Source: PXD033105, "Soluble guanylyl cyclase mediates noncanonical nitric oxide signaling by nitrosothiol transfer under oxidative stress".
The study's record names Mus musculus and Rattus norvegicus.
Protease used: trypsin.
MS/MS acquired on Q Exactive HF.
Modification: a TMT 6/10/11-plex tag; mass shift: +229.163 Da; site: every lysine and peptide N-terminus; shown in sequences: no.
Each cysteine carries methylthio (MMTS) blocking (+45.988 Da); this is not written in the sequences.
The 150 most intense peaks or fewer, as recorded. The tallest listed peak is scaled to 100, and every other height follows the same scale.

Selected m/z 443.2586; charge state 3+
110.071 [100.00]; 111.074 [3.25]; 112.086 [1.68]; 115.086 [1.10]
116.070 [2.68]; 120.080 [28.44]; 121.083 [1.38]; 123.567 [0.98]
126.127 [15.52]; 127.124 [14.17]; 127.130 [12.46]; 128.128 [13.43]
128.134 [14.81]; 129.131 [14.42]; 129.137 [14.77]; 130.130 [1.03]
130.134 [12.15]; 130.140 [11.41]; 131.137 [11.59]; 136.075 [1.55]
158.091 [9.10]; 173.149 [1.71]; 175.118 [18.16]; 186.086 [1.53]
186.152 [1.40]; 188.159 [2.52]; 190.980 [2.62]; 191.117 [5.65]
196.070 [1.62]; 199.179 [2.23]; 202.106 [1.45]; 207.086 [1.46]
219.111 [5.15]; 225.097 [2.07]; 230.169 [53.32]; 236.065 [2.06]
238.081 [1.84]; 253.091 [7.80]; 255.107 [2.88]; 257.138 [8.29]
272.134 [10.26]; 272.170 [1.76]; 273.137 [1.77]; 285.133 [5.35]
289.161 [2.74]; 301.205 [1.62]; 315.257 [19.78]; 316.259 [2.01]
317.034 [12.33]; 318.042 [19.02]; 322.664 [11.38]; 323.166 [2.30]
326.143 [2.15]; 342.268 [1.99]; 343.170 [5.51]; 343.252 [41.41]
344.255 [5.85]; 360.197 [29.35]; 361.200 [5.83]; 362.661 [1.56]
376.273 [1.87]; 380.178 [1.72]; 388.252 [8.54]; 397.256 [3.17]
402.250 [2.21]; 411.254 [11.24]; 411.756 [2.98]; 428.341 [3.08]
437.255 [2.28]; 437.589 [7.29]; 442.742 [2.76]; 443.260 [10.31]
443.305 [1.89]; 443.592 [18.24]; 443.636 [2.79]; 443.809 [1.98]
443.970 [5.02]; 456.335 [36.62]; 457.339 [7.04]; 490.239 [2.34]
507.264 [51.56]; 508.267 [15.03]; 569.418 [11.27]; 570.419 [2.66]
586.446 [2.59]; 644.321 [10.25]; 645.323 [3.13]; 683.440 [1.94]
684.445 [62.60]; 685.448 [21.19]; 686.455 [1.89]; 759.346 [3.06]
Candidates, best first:
#1 LLLDHFANR: favoured
#2 ILLDHFANR: outside chance
Measured neutral mass: 1326.754 Da
Assigned peaks (first sequence):
m/z 110.071: imm. H
m/z 111.074: imm. H isotope
m/z 112.086: imm. R-NH3
m/z 120.080: imm. F
m/z 121.083: imm. F isotope
m/z 126.127: reporter ion
m/z 127.124: reporter ion
m/z 127.130: reporter ion
m/z 128.128: reporter ion
m/z 128.134: reporter ion
m/z 129.131: reporter ion
m/z 129.137: reporter ion
m/z 130.130: reporter ion
m/z 130.134: reporter ion
m/z 130.140: reporter ion
m/z 131.137: reporter ion
m/z 158.091: y1-NH3
m/z 175.118: y1
m/z 186.086: int. AN
m/z 191.117: int. FA-CO
m/z 219.111: int. FA
m/z 225.097: int. DH-CO
m/z 230.169: whole tag
m/z 253.091: int. DH
m/z 257.138: int. HF-CO
m/z 272.134: y2-NH3
m/z 273.137: y2-NH3 isotope
m/z 285.133: int. HF
m/z 289.161: y2
m/z 315.257: a1
m/z 316.259: a1 isotope
m/z 322.664: y5(2+)
m/z 323.166: y5(2+) isotope
m/z 343.170: y3-NH3
m/z 343.252: b1
m/z 344.255: b1 isotope
m/z 360.197: y3
m/z 361.200: y3 isotope
m/z 380.178: y6(2+)
m/z 402.250: b5-H2O(2+)
m/z 411.254: b5(2+)
m/z 411.756: b5(2+) isotope
m/z 428.341: a2
m/z 437.255: parent-H2O(3+)
m/z 443.260: parent(3+)
m/z 456.335: b2
m/z 457.339: b2 isotope
m/z 490.239: y4-NH3
m/z 507.264: y4
m/z 508.267: y4 isotope
m/z 569.418: b3
m/z 570.419: b3 isotope
m/z 644.321: y5
m/z 645.323: y5 isotope
m/z 684.445: b4
m/z 685.448: b4 isotope
m/z 686.455: b4 2nd isotope
m/z 759.346: y6